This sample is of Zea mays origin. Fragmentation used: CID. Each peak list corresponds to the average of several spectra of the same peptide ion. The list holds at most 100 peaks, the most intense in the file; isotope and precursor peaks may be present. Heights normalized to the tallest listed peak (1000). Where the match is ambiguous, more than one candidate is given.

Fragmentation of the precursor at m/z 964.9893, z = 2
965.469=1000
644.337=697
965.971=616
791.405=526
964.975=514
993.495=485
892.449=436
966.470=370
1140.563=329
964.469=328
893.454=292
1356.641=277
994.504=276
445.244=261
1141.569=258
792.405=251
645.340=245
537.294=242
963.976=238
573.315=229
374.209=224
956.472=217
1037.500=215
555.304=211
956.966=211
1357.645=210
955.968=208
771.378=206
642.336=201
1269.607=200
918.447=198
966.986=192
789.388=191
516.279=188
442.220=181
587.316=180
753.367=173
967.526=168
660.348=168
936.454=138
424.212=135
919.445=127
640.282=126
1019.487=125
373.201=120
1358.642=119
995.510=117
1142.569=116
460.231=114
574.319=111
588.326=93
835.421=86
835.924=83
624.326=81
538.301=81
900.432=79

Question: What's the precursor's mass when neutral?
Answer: M = (m/z − 1.00728) × 2 = 1927.964 Da.

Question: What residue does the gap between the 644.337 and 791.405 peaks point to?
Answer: The distance between the peaks is 147.068, which fits the residue mass of phenylalanine (F), 147.068.

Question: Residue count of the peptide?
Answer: It contains 19 residues.

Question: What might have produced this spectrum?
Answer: GTTLSLSEFTTFGAAAAQR (0.99)

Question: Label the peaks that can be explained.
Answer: y3+ +AQR = 374.209, y4+ +A = 445.244, y5+ +A = 516.279, y6+ +A = 587.316, y7+ +G = 644.337, y8+ +F = 791.405, y9+ +T = 892.449, y10+ +T = 993.495, y11+ +F = 1140.563, y12+ +E = 1269.607, y13+ +S = 1356.641, y16++ +LSL = 835.421, b4+ = 373.201, b5+ +S = 460.231, b6+ +L = 573.315, b7+ +S = 660.348, b8+ +E = 789.388, b9+ +F = 936.454, b10+ +T = 1037.500, b5-H2O+ = 442.220, b6-H2O+ = 555.304, b7-H2O+ = 642.336, b8-H2O+ = 771.378, b9-H2O+ = 918.447, b10-H2O+ = 1019.487, parent-H2O++ = 955.968, parent++ = 964.975, b6+ isotope = 574.319, y6+ isotope = 588.326, y7+ isotope = 645.340, y8+ isotope = 792.405, y16++ isotope = 835.924, y9+ isotope = 893.454, b9-H2O+ isotope = 919.445, parent-H2O++ isotope = 956.472, parent-H2O++ 2nd isotope = 956.966, parent++ isotope = 965.469, parent++ 2nd isotope = 965.971, parent++ 3rd isotope = 966.470, y10+ isotope = 994.504, y10+ 2nd isotope = 995.510, y11+ isotope = 1141.569, y11+ 2nd isotope = 1142.569, y13+ isotope = 1357.645, y13+ 2nd isotope = 1358.642

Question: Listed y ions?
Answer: y3, y4, y5, y6, y7, y8, y9, y10, y11, y12, y13 and y16.